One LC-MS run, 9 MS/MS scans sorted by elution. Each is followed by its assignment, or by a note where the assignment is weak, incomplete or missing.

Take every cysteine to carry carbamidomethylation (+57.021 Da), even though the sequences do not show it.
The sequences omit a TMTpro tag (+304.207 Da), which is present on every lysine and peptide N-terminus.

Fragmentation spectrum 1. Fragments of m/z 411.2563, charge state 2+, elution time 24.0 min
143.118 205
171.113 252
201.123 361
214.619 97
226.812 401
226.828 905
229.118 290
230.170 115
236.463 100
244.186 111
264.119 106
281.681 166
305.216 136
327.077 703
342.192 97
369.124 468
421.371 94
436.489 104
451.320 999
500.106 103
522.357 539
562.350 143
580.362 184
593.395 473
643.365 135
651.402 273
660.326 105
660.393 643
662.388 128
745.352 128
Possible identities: not identified

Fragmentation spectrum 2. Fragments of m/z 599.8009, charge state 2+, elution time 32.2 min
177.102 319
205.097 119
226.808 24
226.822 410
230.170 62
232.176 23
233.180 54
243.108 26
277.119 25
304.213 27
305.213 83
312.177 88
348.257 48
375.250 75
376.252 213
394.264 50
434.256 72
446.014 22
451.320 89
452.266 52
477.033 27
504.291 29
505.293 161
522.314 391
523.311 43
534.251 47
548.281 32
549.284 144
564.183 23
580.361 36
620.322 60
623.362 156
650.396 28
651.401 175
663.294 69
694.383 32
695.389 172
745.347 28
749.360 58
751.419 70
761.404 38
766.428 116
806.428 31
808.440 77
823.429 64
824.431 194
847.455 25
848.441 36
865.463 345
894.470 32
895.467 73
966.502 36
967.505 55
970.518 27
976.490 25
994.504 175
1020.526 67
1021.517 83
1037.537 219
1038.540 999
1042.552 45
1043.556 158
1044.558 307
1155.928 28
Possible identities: unknown

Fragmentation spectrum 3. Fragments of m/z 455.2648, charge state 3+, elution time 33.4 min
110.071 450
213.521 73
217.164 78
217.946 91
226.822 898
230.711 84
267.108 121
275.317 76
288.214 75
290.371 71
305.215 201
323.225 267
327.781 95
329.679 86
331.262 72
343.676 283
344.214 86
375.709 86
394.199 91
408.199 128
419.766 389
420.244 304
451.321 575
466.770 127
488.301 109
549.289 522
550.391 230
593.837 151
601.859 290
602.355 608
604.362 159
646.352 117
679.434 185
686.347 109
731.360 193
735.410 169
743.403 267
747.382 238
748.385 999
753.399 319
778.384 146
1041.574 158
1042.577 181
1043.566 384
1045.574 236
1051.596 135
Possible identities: not identified

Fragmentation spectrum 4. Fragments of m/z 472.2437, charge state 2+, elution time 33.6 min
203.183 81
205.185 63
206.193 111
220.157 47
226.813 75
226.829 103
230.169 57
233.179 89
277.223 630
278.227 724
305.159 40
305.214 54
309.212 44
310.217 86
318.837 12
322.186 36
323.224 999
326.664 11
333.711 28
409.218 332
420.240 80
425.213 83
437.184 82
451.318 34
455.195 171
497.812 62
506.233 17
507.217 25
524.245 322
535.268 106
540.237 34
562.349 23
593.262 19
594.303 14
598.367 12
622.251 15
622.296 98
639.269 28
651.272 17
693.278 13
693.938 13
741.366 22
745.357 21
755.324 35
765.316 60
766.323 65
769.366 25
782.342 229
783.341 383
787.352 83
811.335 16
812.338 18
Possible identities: none found

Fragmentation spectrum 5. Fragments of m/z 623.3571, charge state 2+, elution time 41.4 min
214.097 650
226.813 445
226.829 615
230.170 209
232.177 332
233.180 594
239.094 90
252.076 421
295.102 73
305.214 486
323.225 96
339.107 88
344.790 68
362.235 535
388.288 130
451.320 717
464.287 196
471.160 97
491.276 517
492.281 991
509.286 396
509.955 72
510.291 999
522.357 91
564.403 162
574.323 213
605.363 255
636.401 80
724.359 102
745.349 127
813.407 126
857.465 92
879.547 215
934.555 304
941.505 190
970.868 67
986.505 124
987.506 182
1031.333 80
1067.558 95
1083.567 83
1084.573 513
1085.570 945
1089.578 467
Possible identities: unidentified

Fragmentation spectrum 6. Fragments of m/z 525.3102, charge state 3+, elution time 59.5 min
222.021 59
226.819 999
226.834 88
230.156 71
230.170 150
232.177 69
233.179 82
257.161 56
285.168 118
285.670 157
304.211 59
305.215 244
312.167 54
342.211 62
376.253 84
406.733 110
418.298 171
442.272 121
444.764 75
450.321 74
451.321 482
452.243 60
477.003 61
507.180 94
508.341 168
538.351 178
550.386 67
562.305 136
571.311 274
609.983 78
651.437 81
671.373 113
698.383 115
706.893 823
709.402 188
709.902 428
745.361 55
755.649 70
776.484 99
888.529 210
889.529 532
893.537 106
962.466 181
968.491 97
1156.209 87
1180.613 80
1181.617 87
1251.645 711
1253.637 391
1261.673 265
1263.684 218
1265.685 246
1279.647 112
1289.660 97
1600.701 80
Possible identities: unidentified

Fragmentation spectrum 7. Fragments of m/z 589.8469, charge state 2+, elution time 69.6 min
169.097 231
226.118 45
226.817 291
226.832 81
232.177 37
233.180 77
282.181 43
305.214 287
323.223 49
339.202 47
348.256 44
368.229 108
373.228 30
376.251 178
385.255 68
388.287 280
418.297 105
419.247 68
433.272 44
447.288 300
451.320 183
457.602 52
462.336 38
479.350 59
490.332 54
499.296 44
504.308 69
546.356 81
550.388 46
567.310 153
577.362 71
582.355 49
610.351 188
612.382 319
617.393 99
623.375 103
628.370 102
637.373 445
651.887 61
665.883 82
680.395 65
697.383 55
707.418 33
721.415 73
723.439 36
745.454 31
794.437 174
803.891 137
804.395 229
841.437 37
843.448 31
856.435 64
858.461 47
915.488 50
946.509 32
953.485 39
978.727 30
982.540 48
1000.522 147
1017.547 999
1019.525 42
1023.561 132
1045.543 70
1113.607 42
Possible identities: {"FDLNPIR": "very weak"}
Annotation:
m/z 305.214: whole tag
m/z 368.229: y3-NH3
m/z 385.255: y3
m/z 499.296: y4
m/z 567.310: b2
m/z 612.382: y5
m/z 680.395: b3
m/z 794.437: b4

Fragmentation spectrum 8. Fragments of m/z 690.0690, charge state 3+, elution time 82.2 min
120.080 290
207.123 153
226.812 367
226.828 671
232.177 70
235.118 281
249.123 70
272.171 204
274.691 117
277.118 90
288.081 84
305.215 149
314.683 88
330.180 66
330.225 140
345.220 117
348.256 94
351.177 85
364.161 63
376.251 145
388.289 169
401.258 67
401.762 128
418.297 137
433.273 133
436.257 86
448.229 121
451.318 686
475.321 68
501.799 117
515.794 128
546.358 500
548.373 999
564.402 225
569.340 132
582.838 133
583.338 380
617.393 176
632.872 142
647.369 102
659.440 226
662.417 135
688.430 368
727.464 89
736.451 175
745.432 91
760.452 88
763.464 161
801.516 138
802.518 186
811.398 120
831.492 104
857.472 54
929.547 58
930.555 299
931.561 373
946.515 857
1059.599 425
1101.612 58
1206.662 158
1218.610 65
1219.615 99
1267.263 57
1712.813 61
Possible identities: none found

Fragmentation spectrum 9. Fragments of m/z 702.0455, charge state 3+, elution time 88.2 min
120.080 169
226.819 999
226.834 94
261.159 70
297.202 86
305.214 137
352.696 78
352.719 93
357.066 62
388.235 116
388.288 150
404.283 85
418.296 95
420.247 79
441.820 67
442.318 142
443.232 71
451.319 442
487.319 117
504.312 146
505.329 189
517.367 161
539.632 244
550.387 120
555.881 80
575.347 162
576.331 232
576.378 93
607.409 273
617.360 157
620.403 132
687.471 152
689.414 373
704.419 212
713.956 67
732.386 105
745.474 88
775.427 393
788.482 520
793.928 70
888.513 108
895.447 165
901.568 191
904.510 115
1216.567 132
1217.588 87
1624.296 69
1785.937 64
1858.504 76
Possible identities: {"LSAQAISSFYDEVTLR": "very strong"}
Precursor error: -1.2 ppm | Intensity explained: 18% | Cleavages seen: 7 of 15
Annotation:
m/z 120.080: imm(F)
m/z 305.214: whole tag
m/z 418.296: b1
m/z 487.319: b2-H2O
m/z 505.329: b2
m/z 617.360: y5
m/z 704.419: b4
m/z 732.386: y6
m/z 895.447: y7
m/z 1216.567: y10

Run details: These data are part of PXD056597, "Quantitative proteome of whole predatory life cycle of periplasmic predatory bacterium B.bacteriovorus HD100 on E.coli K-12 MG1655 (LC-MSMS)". Sampled organism(s): Bdellovibrio bacteriovorus HD100. Sample conditions: strain: HD100 and K-12 MG1655; material: cell pellet; genotype: wild type; medium: Ca/HEPES buffer. Proteins were digested with trypsin. Run on Orbitrap Fusion Lumos.